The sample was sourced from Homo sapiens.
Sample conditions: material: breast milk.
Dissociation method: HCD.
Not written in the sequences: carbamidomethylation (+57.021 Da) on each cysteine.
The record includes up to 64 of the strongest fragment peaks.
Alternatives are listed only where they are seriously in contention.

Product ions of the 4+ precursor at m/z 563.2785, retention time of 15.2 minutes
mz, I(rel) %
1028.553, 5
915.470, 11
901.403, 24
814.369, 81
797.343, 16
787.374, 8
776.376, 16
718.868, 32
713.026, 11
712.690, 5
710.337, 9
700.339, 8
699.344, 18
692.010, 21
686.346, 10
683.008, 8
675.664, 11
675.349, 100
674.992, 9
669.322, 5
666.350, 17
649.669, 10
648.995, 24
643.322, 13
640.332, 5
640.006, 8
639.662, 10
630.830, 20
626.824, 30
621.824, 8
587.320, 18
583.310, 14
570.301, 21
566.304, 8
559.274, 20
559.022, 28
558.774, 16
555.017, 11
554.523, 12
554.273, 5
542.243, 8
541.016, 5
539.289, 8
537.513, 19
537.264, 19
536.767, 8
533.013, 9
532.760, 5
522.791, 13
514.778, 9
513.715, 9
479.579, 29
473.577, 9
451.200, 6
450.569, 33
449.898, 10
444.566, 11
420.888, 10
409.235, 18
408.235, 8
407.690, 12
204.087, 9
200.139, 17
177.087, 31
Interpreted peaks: y2 = 177.087, a2 = 200.139, b7 2+ = 407.690, y12 3+ = 450.569, b8 2+ = 451.200, y13 3+ = 479.579, y9 2+ = 514.778, precursor-H2O 4+ = 558.774, precursor-NH3 4+ = 559.022, precursor-NH3 4+ 13C = 559.274, b5 = 570.301, y10 2+ = 583.310, y11 2+ = 626.824, b17 3+ = 648.995, y12-H2O 2+ = 666.350, y18 3+ = 674.992, y12 2+ = 675.349, b18 3+ = 692.010, b6 = 699.344, y19 3+ = 712.690, y19 3+ 13C = 713.026, y13 2+ = 718.868, y14 2+ = 776.376, y7 = 787.374, b7-NH3 = 797.343, b7 = 814.369, b8 = 901.403, y8 = 915.470, y9 = 1028.553
Call: NLRGEEDSPSHIKRTSHESA (very high)
Mods: none | Chemical formula: C91H148N32O35 | Explained intensity: 65% | From protein: Stanniocalcin-1 (STC1, P52823) | Precursor neutral mass: 2249.085 Da